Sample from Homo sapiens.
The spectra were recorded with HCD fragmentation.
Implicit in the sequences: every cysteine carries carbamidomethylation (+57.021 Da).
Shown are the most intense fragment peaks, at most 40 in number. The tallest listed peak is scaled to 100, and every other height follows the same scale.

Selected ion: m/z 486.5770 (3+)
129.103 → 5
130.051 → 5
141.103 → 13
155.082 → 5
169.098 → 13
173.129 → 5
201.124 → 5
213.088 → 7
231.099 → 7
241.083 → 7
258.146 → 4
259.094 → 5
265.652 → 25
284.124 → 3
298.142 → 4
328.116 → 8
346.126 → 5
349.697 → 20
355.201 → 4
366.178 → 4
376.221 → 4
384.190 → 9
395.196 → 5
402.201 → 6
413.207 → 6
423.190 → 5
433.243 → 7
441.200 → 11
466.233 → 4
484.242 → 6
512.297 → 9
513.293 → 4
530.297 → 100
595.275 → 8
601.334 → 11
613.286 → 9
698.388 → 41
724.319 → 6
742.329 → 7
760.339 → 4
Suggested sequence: EESLATEPAPGTQK, almost certain, 99%
Monoisotopic mass: 1456.7046 Da; Error: +3.2 ppm; Share of listed intensity explained: 81%; Bond coverage: 7 of 13; Observed mass: 1456.709 Da; Stretches of unproven order: L4-E7, T12-K14
Explained peaks: 129.103 is y1-H2O | 141.103 is int(PA-CO) | 155.082 is int(PG) | 169.098 is int(PA) | 173.129 is int(SL-CO) | 201.124 is int(SL) | 231.099 is a2 | 241.083 is b2-H2O | 258.146 is y2-NH3 | 259.094 is b2 | 265.652 is y5++ | 298.142 is int(EPA) | 328.116 is b3-H2O | 346.126 is b3 | 349.697 is y7++ | 376.221 is y3 | 384.190 is int(PGTQ) | 395.196 is int(EPAP) | 433.243 is y4 | 441.200 is b4-H2O | 530.297 is y5 | 601.334 is y6 | 613.286 is b6-H2O | 698.388 is y7 | 742.329 is b7-H2O | 760.339 is b7